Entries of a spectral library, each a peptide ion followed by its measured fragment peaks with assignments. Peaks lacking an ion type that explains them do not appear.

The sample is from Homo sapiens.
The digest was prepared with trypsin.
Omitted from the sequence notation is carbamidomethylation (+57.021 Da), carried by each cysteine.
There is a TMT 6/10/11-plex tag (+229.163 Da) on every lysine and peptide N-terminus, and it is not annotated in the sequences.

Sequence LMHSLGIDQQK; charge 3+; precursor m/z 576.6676
101.072 / 3 [imm Q]
110.072 / 84 [imm H]
143.118 / 11 [internal-LG-CO]
171.112 / 5 [internal-LG]
225.097 / 3 [internal-HS]
230.171 / 50 [cleaved tag]
244.092 / 3 [internal-DQ]
258.143 / 4 [internal-SLG]
306.180 / 36 [b3++]
315.260 / 10 [a1+]
340.693 / 20 [b4-H2O++]
343.254 / 37 [b1+]
376.275 / 63 [y1+]
397.232 / 3 [b5-H2O++]
425.741 / 3 [b6-H2O++]
434.750 / 22 [b6++]
446.301 / 3 [a2+]
474.295 / 100 [b2+]
486.323 / 4 [y2-H2O+]
487.307 / 17 [y2-NH3+]
504.335 / 41 [y2+]
583.359 / 13 [a3+]
611.355 / 26 [b3+]
614.383 / 5 [y3-H2O+]
615.366 / 31 [y3-NH3+]
632.394 / 23 [y3+]
670.387 / 9 [a4+]
680.378 / 11 [b4-H2O+]
698.385 / 54 [b4+]
730.396 / 4 [y4-NH3+]
747.421 / 40 [y4+]
811.474 / 5 [b5+]
917.518 / 15 [y6+]
1096.601 / 3 [b8+]
Certainty: near certain, 99%

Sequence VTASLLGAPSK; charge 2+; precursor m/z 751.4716
230.170 / 89 [cleaved tag]
301.244 / 26 [a1+]
329.239 / 38 [b1+]
376.276 / 24 [y1+]
430.285 / 11 [b2+]
463.306 / 7 [y2+]
501.327 / 18 [b3+]
542.348 / 6 [y3-H2O+]
560.361 / 100 [y3+]
570.345 / 7 [b4-H2O+]
588.354 / 33 [b4+]
631.403 / 8 [y4+]
673.445 / 6 [a5+]
683.432 / 6 [b5-H2O+]
688.421 / 34 [y5+]
701.441 / 26 [b5+]
801.501 / 10 [y6+]
814.532 / 18 [b6+]
871.542 / 31 [b7+]
942.578 / 20 [b8+]
1173.699 / 8 [y10+]
Certainty: near certain, 99%

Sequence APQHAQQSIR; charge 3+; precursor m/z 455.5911
101.071 / 4 [imm Q]
110.072 / 100 [imm H]
112.087 / 5 [imm R-NH3]
158.092 / 7 [y1-NH3+]
175.119 / 26 [y1+]
181.108 / 2 [internal-HA-CO]
200.103 / 4 [internal-AQ]
209.103 / 4 [internal-HA]
226.117 / 2 [internal-PQ]
230.170 / 18 [cleaved tag]
271.176 / 3 [y2-NH3+]
273.212 / 6 [a1+]
288.203 / 2 [y2+]
301.207 / 33 [b1+]
323.680 / 2 [b4-NH3++]
332.192 / 8 [b4++]
367.710 / 3 [b5++]
398.260 / 6 [b2+]
420.228 / 2 [y7++]
431.740 / 3 [b6++]
486.267 / 4 [y4-NH3+]
498.324 / 20 [a3+]
503.294 / 7 [y4+]
526.318 / 60 [b3+]
613.341 / 3 [y5-H2O+]
614.326 / 7 [y5-NH3+]
631.352 / 16 [y5+]
663.379 / 2 [b4+]
685.363 / 3 [y6-NH3+]
702.390 / 28 [y6+]
839.450 / 6 [y7+]
Certainty: near certain, 99%

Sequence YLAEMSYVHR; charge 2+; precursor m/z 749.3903
110.071 / 59 [imm H]
136.075 / 15 [imm Y]
158.092 / 7 [y1-NH3+]
175.118 / 74 [y1+]
230.170 / 100 [cleaved tag]
295.152 / 17 [y2-NH3+]
365.240 / 30 [a1+]
393.233 / 42 [b1+]
506.319 / 28 [b2+]
577.357 / 13 [b3+]
706.401 / 16 [b4+]
792.373 / 9 [y6+]
837.432 / 14 [b5+]
924.471 / 18 [b6+]
1087.538 / 11 [b7+]
Certainty: near certain, 99%